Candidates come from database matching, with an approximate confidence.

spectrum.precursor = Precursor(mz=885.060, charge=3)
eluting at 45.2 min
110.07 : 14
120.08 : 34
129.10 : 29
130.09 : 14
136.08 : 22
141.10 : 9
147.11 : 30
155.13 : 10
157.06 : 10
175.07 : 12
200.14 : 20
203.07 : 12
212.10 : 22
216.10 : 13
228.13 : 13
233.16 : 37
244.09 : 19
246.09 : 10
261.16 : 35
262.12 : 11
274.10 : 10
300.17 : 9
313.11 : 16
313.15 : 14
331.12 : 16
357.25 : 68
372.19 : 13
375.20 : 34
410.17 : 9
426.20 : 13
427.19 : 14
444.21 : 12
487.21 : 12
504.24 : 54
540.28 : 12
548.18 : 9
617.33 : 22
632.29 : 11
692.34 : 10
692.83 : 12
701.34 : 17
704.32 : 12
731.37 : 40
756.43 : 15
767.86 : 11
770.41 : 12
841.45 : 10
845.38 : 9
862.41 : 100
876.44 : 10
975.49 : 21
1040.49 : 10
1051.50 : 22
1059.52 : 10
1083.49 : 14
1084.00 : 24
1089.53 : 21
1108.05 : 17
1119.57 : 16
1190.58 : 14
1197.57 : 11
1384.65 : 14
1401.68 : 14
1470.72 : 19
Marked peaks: y(1)-18 129.10 | y(1)-17 130.09 | y(1) 147.11 | b(2)-18 157.06 | b(2) 175.07 | internal NI-28 200.14 | internal SD 203.07 | internal PN 212.10 | internal NT 216.10 | internal NI 228.13 | b(3)-18 244.09 | internal MN 246.09 | y(2) 261.16 | internal PNT 313.15 | b(4)-18 331.12 | y(3)-18 372.19 | internal PNTN 427.19 | b(5)-18 444.21 | y(4)-17 487.21 | y(4) 504.24 | internal PNTNI 540.28 | y(5) 617.33 | y(12)-18^2+ 692.34 | y(12)-17^2+ 692.83 | y(12)^2+ 701.34 | b(8) 704.32 | y(6) 731.37 | y(7)-17 845.38 | y(7) 862.41 | y(8) 975.49 | y(9) 1089.53 | y(10) 1190.58 | y(12)-17 1384.65 | y(12) 1401.68
Proposed sequence: SSSSLGNATSDEDPNTNIMNINENK with an M+1 precursor
Probability correct: 90%
PTMs: none
Chemical formula: C104H170N32O47S
Monoisotopic mass: 2651.1617 Da
Share of listed intensity explained: 57%
Bonds covered: 12 of 24
Protein match: Cell division cycle-associated protein 2 (CDCA2, Q69YH5)
Organism: Homo sapiens
Neutral mass: 2652.158 Da (M+1 peak)
Order not fixed by the main ion series: S3-A8, T9-D13, P14-N15, N22-E23

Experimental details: Derived from Homo sapiens. Conditions of this sample: strain: HEK293; material: cells; extract: total proteome; method: SILAC labelling; fraction: 09. Digestion protease: trypsin. Dissociation method: HCD.